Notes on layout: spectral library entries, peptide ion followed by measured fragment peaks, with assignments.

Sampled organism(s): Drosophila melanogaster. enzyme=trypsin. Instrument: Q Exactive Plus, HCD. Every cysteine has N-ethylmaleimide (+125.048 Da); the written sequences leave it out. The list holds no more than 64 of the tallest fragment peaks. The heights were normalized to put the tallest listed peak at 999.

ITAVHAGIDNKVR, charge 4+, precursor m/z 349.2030
<pre>
> mz:97.170 int:307
> mz:101.071 int:171
> mz:110.072 int:666 [immonium H]
> mz:112.087 int:127 [immonium R-NH3]
> mz:120.081 int:225
> mz:128.107 int:434
> mz:129.102 int:844
> mz:130.087 int:181
> mz:134.060 int:109
> mz:136.076 int:304
> mz:142.123 int:172
> mz:143.118 int:186
> mz:145.097 int:794 [TA-CO internal]
> mz:147.113 int:332
> mz:166.061 int:122
> mz:173.092 int:504 [TA internal]
> mz:175.119 int:606 [y1]
> mz:187.145 int:276 [a2]
> mz:197.129 int:163 [b2-H2O]
> mz:199.181 int:185
> mz:206.637 int:145
> mz:209.104 int:294 [HA internal]
> mz:222.019 int:106
> mz:223.108 int:854
> mz:224.566 int:117
> mz:226.119 int:118
> mz:237.135 int:341 [VH internal]
> mz:241.148 int:155
> mz:241.640 int:116
> mz:250.153 int:352 [y4-NH3++]
> mz:251.103 int:124
> mz:258.666 int:999 [y4++]
> mz:272.172 int:117
> mz:274.187 int:827 [y2]
> mz:308.171 int:205 [AVH internal]
> mz:316.680 int:175 [b7-H2O++]
> mz:322.010 int:129
> mz:322.188 int:130
> mz:337.190 int:342 [y9+++]
> mz:345.225 int:110
> mz:370.213 int:333 [y10+++]
> mz:393.892 int:206 [y11+++]
> mz:394.225 int:223 [y11+++ isotope]
> mz:401.232 int:165 [y7++]
> mz:402.282 int:284 [y3]
> mz:409.220 int:107 [TAVH internal]
> mz:412.266 int:121
> mz:427.575 int:336 [y12+++]
> mz:427.908 int:346 [y12+++ isotope]
> mz:430.745 int:109
> mz:436.750 int:321 [y8++]
> mz:448.231 int:947
> mz:494.236 int:198
> mz:496.772 int:134 [y9-NH3++]
> mz:502.244 int:152
> mz:505.281 int:883 [y9++]
> mz:516.325 int:231 [y4]
> mz:554.815 int:367 [y10++]
> mz:590.335 int:151 [y11++]
> mz:631.354 int:255 [y5]
> mz:664.343 int:126
> mz:765.389 int:192
> mz:801.458 int:235 [y7]
> mz:872.495 int:339 [y8]
</pre>
Match probability: 0.99

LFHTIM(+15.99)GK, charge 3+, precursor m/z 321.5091
<pre>
> mz:69.071 int:32
> mz:70.066 int:162
> mz:71.086 int:34
> mz:72.082 int:113
> mz:74.061 int:52 [y1++]
> mz:84.045 int:49
> mz:84.081 int:144 [immonium K-NH3]
> mz:86.097 int:999 [immonium L/I]
> mz:87.045 int:32
> mz:89.072 int:29
> mz:95.086 int:24
> mz:97.170 int:53
> mz:98.985 int:55
> mz:101.060 int:47
> mz:110.072 int:84 [immonium H]
> mz:120.081 int:192 [immonium F]
> mz:129.102 int:230 [y1-H2O]
> mz:130.087 int:42 [y1-NH3]
> mz:136.076 int:29
> mz:141.091 int:33
> mz:147.113 int:83 [y1]
> mz:149.023 int:47
> mz:155.082 int:34
> mz:157.134 int:56
> mz:163.039 int:46
> mz:166.061 int:56
> mz:171.138 int:262
> mz:175.119 int:64
> mz:204.134 int:47 [y2]
> mz:214.101 int:44
> mz:223.980 int:37
> mz:233.165 int:54 [a2]
> mz:257.140 int:45 [FH-CO internal]
> mz:268.108 int:57
> mz:272.171 int:29
> mz:280.043 int:55
> mz:285.135 int:146 [FH internal]
> mz:287.172 int:32 [y3-CH4SO]
> mz:288.203 int:54
> mz:292.852 int:28
> mz:293.181 int:109
> mz:293.900 int:33
> mz:298.837 int:33
> mz:304.097 int:27
> mz:310.680 int:35
> mz:314.185 int:48
> mz:319.686 int:33 [y6-CH4SO++]
> mz:325.077 int:66
> mz:342.678 int:96 [y6-H2O++]
> mz:351.171 int:60 [y3]
> mz:351.684 int:98 [y6++]
> mz:381.214 int:50
> mz:384.215 int:56
> mz:393.219 int:73 [y7-CH4SO++]
> mz:402.247 int:50
> mz:410.240 int:34
> mz:416.213 int:119 [y7-H2O++]
> mz:425.218 int:152 [y7++]
> mz:435.239 int:28
> mz:458.272 int:60
> mz:468.293 int:30
> mz:501.304 int:76 [y5-CH4SO]
> mz:532.292 int:29
> mz:565.302 int:133 [y5]
</pre>
Match probability: 0.99

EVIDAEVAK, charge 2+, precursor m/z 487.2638
<pre>
> mz:69.071 int:26
> mz:70.066 int:25
> mz:70.258 int:32
> mz:72.082 int:113 [immonium V]
> mz:72.083 int:11
> mz:82.820 int:10
> mz:82.823 int:21
> mz:84.045 int:27 [immonium E-H2O]
> mz:84.081 int:29 [immonium K-NH3]
> mz:86.097 int:999 [immonium L/I]
> mz:97.170 int:30
> mz:101.072 int:16
> mz:102.055 int:43 [a1]
> mz:110.072 int:23
> mz:129.102 int:60 [y1-H2O]
> mz:130.086 int:20 [y1-NH3]
> mz:136.076 int:13
> mz:147.113 int:68 [y1]
> mz:155.118 int:14
> mz:156.102 int:16
> mz:175.119 int:14
> mz:183.113 int:310
> mz:185.165 int:27
> mz:187.071 int:18 [DA internal]
> mz:200.139 int:16 [y2-H2O]
> mz:201.087 int:13 [AE internal]
> mz:201.114 int:11
> mz:201.123 int:483 [a2]
> mz:201.133 int:12
> mz:211.108 int:98 [b2-H2O]
> mz:218.150 int:140 [y2]
> mz:229.118 int:253 [b2]
> mz:296.197 int:42
> mz:300.155 int:37 [IDA internal]
> mz:316.114 int:71 [DAE internal]
> mz:317.218 int:74 [y3]
> mz:324.192 int:28 [b3-H2O]
> mz:364.203 int:14 [y7-H2O++]
> mz:373.208 int:105 [y7++]
> mz:393.214 int:11
> mz:415.182 int:43 [DAEV internal]
> mz:428.250 int:14 [y4-H2O]
> mz:429.199 int:22 [IDAE internal]
> mz:439.220 int:26 [b4-H2O]
> mz:446.261 int:53 [y4]
> mz:477.275 int:25
> mz:510.256 int:12 [b5-H2O]
> mz:517.298 int:203 [y5]
> mz:528.268 int:14 [b5]
> mz:614.315 int:17 [y6-H2O]
> mz:632.325 int:613 [y6]
> mz:745.409 int:375 [y7]
</pre>
Match probability: 0.99

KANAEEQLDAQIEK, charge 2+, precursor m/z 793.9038
<pre>
> mz:110.072 int:110
> mz:129.103 int:999 [y1-H2O]
> mz:130.086 int:270 [y1-NH3]
> mz:147.113 int:329 [y1]
> mz:175.119 int:202
> mz:186.087 int:92 [AN internal]
> mz:199.144 int:127
> mz:200.103 int:109 [AQ internal]
> mz:218.965 int:92
> mz:243.109 int:102
> mz:251.102 int:136
> mz:252.134 int:119
> mz:258.054 int:407
> mz:258.145 int:367 [y2-H2O]
> mz:262.338 int:94
> mz:273.656 int:93
> mz:276.155 int:427 [y2]
> mz:297.156 int:134 [b3-NH3]
> mz:315.131 int:95 [NAE internal]
> mz:385.220 int:187 [b4]
> mz:389.239 int:465 [y3]
> mz:390.689 int:107
> mz:396.223 int:102
> mz:413.205 int:122
> mz:421.117 int:114
> mz:443.315 int:94
> mz:499.289 int:108 [y4-H2O]
> mz:500.240 int:131 [b9++]
> mz:514.262 int:226 [b5]
> mz:517.298 int:173 [y4]
> mz:520.314 int:113
> mz:535.758 int:163 [b10++]
> mz:539.252 int:108
> mz:588.335 int:525 [y5]
> mz:590.531 int:97
> mz:637.182 int:126
> mz:673.920 int:107
> mz:703.363 int:239 [y6]
> mz:728.499 int:110
> mz:754.339 int:105 [b7-NH3]
> mz:771.363 int:151 [b7]
> mz:772.073 int:116
> mz:773.372 int:132
> mz:776.880 int:125
> mz:784.897 int:336 [precursor-H2O++]
> mz:785.391 int:508 [precursor-NH3++]
> mz:789.620 int:169
> mz:816.443 int:228 [y7]
> mz:840.258 int:119
> mz:884.445 int:155 [b8]
> mz:927.488 int:145
> mz:944.507 int:183 [y8]
> mz:966.820 int:120
> mz:999.472 int:573 [b9]
> mz:1073.544 int:260 [y9]
> mz:1166.479 int:205
> mz:1198.569 int:578 [b11]
> mz:1202.587 int:341 [y10]
> mz:1273.623 int:182 [y11]
> mz:1311.659 int:330 [b12]
> mz:1387.671 int:305 [y12]
> mz:1441.704 int:145
> mz:1458.706 int:201 [y13]
> mz:1578.221 int:149
</pre>
Match probability: 0.99

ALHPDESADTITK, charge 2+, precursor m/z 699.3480
<pre>
> mz:97.170 int:42
> mz:97.693 int:15
> mz:97.946 int:20
> mz:110.072 int:568 [immonium H]
> mz:119.607 int:30
> mz:119.612 int:53
> mz:129.102 int:73 [y1-H2O]
> mz:129.432 int:18
> mz:130.086 int:32 [y1-NH3]
> mz:137.058 int:16
> mz:138.066 int:75
> mz:147.113 int:130 [y1]
> mz:157.134 int:39 [a2]
> mz:167.056 int:33
> mz:185.092 int:18
> mz:221.435 int:19
> mz:225.043 int:61
> mz:225.835 int:20
> mz:230.150 int:37 [y2-H2O]
> mz:235.119 int:62 [HP internal]
> mz:239.095 int:156
> mz:244.166 int:40
> mz:248.161 int:165 [y2]
> mz:278.197 int:53
> mz:295.103 int:121
> mz:299.062 int:68
> mz:300.061 int:16
> mz:304.177 int:220 [b3-H2O]
> mz:320.196 int:27
> mz:322.168 int:36
> mz:322.187 int:930 [b3]
> mz:361.243 int:28 [y3]
> mz:369.122 int:71
> mz:411.694 int:18
> mz:462.293 int:102 [y4]
> mz:519.229 int:26 [b10++]
> mz:538.760 int:81 [y10++]
> mz:598.283 int:209 [y11-H2O++]
> mz:601.141 int:22
> mz:607.289 int:495 [y11++]
> mz:615.227 int:51 [PDESAD internal]
> mz:663.831 int:29 [y12++]
> mz:690.342 int:54 [precursor-H2O++]
> mz:716.276 int:25
> mz:735.392 int:25 [y7]
> mz:811.346 int:27
> mz:851.663 int:19
> mz:864.428 int:51 [y8]
> mz:912.389 int:22
> mz:925.448 int:19
> mz:930.405 int:23
> mz:936.406 int:55 [b9]
> mz:979.460 int:47 [y9]
> mz:1019.443 int:25 [b10-H2O]
> mz:1037.454 int:43 [b10]
> mz:1076.511 int:999 [y10]
> mz:1150.528 int:43 [b11]
> mz:1251.585 int:26 [b12]
> mz:1353.016 int:21
</pre>
Match probability: 0.99

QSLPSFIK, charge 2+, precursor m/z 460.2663
<pre>
> mz:65.705 int:26
> mz:70.064 int:20
> mz:70.066 int:157 [immonium P]
> mz:72.081 int:87
> mz:84.045 int:85 [immonium Q-NH3]
> mz:84.081 int:102 [immonium K-NH3]
> mz:86.097 int:999 [immonium L/I]
> mz:97.169 int:54
> mz:97.172 int:27
> mz:101.071 int:88 [a1]
> mz:110.072 int:30
> mz:120.081 int:144 [immonium F]
> mz:126.055 int:30
> mz:129.102 int:136 [y1-H2O]
> mz:130.087 int:113 [y1-NH3]
> mz:136.076 int:39
> mz:147.113 int:231 [y1]
> mz:159.092 int:16
> mz:170.093 int:19
> mz:171.076 int:40
> mz:173.129 int:19
> mz:175.119 int:64
> mz:176.038 int:19
> mz:180.077 int:24
> mz:188.103 int:27 [a2]
> mz:198.087 int:79 [b2-H2O]
> mz:199.072 int:28 [b2-NH3]
> mz:216.098 int:65 [b2]
> mz:233.165 int:22
> mz:260.197 int:57 [y2]
> mz:266.150 int:28
> mz:288.203 int:24
> mz:294.145 int:20
> mz:296.179 int:273 [y5++]
> mz:311.172 int:67 [b3-H2O]
> mz:312.154 int:16 [b3-NH3]
> mz:314.150 int:36 [PSF-H2O internal]
> mz:329.181 int:16 [b3]
> mz:332.161 int:68 [PSF internal]
> mz:342.074 int:16
> mz:351.225 int:19
> mz:401.286 int:43
> mz:407.266 int:31 [y3]
> mz:417.250 int:29
> mz:442.254 int:26
> mz:445.244 int:59 [LPSF internal]
> mz:451.261 int:471 [precursor-H2O++]
> mz:494.297 int:94 [y4]
> mz:495.255 int:24 [b5-H2O]
> mz:504.286 int:28
> mz:506.307 int:17
> mz:573.341 int:18 [y5-H2O]
> mz:585.408 int:30
> mz:591.351 int:449 [y5]
> mz:591.399 int:18
> mz:605.306 int:18
> mz:614.333 int:29
> mz:617.369 int:19
> mz:624.313 int:24
> mz:642.324 int:91 [b6-H2O]
> mz:704.434 int:76 [y6]
> mz:727.415 int:18
> mz:755.409 int:36 [b7-H2O]
> mz:791.467 int:50 [y7]
</pre>
Match probability: 0.99